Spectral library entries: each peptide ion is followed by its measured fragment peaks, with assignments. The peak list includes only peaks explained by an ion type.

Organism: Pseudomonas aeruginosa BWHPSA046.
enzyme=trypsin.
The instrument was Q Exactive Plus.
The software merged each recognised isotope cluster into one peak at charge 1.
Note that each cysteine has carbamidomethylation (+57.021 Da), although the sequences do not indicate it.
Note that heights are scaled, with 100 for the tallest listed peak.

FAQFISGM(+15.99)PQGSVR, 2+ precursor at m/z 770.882
- 120.081 [35] = Imm-F
- 158.093 [12] = y1-NH3
- 175.119 [39] = y1
- 191.117 [12] = a2
- 219.113 [19] = b2
- 347.171 [63] = b3
- 643.353 [62] = y6
- 783.410 [10] = y8-CH4SO
- 847.404 [35] = y8
- 870.446 [55] = y9-CH4SO
- 934.440 [100] = y9
- 983.526 [34] = y10-CH4SO
- 1047.519 [49] = y10
- 1130.590 [33] = y11-CH4SO
- 1194.584 [19] = y11
Confidence: 99%

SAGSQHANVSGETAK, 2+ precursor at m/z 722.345
- 129.103 [8] = y1-H2O
- 147.114 [9] = y1
- 159.077 [2] = b2
- 216.097 [3] = b3
- 218.150 [4] = y2
- 592.294 [3] = y6
- 643.306 [6] = y13²⁺
- 713.334 [3] = precursor-H2O²⁺
- 805.396 [6] = y8
- 852.396 [5] = b9
- 876.434 [14] = y9
- 1013.498 [13] = y10
- 1443.675 [100] = precursor
Confidence: 99%